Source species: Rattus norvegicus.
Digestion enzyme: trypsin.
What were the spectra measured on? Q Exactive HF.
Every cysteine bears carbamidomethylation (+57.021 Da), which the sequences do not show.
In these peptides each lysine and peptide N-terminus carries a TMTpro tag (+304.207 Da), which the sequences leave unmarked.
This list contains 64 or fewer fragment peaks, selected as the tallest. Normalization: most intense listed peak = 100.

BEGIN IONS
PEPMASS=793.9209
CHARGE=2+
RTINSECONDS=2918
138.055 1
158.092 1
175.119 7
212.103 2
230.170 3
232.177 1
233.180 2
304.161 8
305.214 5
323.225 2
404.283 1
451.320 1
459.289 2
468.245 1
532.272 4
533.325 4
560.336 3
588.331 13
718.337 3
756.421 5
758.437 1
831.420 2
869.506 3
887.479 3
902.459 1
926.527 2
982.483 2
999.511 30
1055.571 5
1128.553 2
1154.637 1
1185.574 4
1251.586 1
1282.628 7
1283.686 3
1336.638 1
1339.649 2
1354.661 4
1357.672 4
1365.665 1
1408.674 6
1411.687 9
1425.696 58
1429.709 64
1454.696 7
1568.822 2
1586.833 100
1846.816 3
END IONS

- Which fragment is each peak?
  - 1586.833: p
- 999.511: y9
- 588.331: b3
- 304.161: y2
- 175.119: y1
- 305.214: intact tag
- 756.421: b5
- 1055.571: b8
- 532.272: y4
- 1185.574: y11
- 560.336: a3
- 869.506: b6
- 718.337: y6
- 1283.686: b10
- 1128.553: y10
- 926.527: b7
- 831.420: y7
- 459.289: b2
- 982.483: y9-NH3
- 1154.637: b9
- 468.245: int PALGE
- 158.092: y1-NH3
- 902.459: y8

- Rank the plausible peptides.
  #1 PGEPALGEVEER (confidence 0.99)

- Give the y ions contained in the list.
  y1, y2, y4, y6, y7, y8, y9, y10 and y11.

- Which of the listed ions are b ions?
  b2, b3, b5, b6, b7, b8, b9 and b10.

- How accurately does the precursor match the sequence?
  Since the calculated m/z is 793.9209, the error works out to 0.0 ppm.